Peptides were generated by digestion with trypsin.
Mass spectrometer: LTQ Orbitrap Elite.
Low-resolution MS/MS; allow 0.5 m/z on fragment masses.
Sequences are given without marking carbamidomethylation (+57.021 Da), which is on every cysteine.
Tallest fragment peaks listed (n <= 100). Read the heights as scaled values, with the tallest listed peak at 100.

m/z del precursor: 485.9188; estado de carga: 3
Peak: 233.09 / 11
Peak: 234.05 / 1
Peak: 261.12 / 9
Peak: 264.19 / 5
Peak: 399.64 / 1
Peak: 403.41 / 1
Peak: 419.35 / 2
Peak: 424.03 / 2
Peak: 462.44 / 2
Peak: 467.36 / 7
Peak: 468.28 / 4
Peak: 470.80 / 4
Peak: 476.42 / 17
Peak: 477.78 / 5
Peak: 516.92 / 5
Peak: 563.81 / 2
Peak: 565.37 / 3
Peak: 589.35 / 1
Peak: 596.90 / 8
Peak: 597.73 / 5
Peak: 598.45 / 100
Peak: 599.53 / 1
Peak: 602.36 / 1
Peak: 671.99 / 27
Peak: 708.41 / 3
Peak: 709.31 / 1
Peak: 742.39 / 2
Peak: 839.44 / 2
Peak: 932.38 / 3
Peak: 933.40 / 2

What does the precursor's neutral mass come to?
The neutral mass is 1454.735 Da, from (m/z − 1.00728) × 3.

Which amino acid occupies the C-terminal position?
Lysine, K.

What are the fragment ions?
| m/z | ion |
|---|---|
| 233.09 | a2 |
| 261.12 | b2 |
| 264.19 | y2 |
| 467.36 | y8++ |
| 516.92 | y9++ |
| 596.90 | b10++ |
| 598.45 | y10++ |
| 671.99 | y11++ |

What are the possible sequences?
#1 IFYVSHDSQDLK(+4), probability 0.99

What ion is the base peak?
m/z 598.45 represents y10++, namely the last 10 residues (YVSHDSQDLK), charge 2+.